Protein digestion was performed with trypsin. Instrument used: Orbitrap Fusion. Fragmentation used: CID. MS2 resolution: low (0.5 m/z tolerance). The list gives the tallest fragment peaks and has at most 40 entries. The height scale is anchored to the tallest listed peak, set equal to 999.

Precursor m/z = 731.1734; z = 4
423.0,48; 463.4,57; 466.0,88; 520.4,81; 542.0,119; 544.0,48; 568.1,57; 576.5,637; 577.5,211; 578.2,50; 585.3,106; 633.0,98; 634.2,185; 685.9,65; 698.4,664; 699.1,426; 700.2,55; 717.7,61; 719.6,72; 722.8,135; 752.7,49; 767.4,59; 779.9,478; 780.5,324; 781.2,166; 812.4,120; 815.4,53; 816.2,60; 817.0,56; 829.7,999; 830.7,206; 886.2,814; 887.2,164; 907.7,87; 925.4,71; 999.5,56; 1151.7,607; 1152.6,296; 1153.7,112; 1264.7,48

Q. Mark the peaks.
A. y7^2 = 463.4, b6^2 = 542.0, y9^2 = 576.5, y4 = 585.3, y10^2 = 633.0, b8^2 = 634.2, y5 = 698.4, b10^2 = 779.9, y6 = 812.4, b11^2 = 829.7, b12^2 = 886.2, y7 = 925.4, b14^2 = 999.5, y9 = 1151.7, y9+i = 1152.6, y10 = 1264.7

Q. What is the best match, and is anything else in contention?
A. (tmt)-GLPLK(tmt)DALEYVIPELNIHC(cam)LR
Confidence in the match: 99%
Other candidates: nothing close

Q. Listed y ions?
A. y4, y5, y6, y7, y9 and y10.

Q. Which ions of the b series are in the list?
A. b6, b8, b10, b11, b12 and b14.

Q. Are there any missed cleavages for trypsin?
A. Missed cleavages: 1; C-terminal to K5.

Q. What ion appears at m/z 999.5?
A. The annotation at m/z 999.5 is b14^2, which stands for the first 14 residues (GLPLKDALEYVIPE), charge 2+.